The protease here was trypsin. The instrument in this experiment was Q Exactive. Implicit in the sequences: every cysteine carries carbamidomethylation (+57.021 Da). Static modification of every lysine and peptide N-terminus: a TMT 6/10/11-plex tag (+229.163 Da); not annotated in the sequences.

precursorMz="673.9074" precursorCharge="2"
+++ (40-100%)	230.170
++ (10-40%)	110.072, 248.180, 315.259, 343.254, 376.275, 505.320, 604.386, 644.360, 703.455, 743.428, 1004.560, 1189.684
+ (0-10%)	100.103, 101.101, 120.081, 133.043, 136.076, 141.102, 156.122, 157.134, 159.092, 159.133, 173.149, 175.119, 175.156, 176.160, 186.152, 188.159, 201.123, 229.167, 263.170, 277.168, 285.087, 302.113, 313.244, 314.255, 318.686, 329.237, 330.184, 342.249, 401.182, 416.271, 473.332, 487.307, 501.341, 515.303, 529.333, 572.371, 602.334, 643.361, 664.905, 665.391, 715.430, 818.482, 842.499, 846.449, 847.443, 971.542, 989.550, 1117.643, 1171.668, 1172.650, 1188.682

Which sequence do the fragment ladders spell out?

The neutral mass is 1345.800 Da for the 2+ precursor at m/z 673.9074.

y-ion ladder, read starting at the C-terminus, from H2O plus a proton (19.018):
y1 376.275: +357.257 = K(+229.16)
y2 505.320: +129.045 = E
y3 604.386: +99.066 = V
y4 703.455: +99.069 = V
y5 818.482: +115.027 = D
y6 1004.560: +186.078 = W
Difference between MH+ and the last y ion: 342.25 = L/I with the terminal +229.16

b ions, from the N-terminus, starting at a proton (1.007):
b1 343.254: +342.247 = L/I with the terminal +229.16
b2 529.333: +186.079 = W
b3 644.360: +115.027 = D
b4 743.428: +99.068 = V
b5 842.499: +99.071 = V
b6 971.542: +129.043 = E
Final b -> MH+ less water: 357.25 = K(+229.16)

IWDVVEK is the matched peptide, and its calculated mass is 1345.801 Da. These steps cannot tell L from I.

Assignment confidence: 99%
Peak assignments:
376.275 → y1 +K
505.320 → y2 +E
604.386 → y3 +V
703.455 → y4 +V
818.482 → y5 +D
1004.560 → y6 +W
343.254 → b1 +I
529.333 → b2 +W
644.360 → b3 +D
743.428 → b4 +V
842.499 → b5 +V
971.542 → b6 +E
487.307 → y2-H2O
315.259 → a1
501.341 → a2
715.430 → a4
664.905 → prec-H2O++
665.391 → prec-NH3++
302.113 → internal-WD
401.182 → internal-WDV
159.092 → immonium W
230.170 → intact tag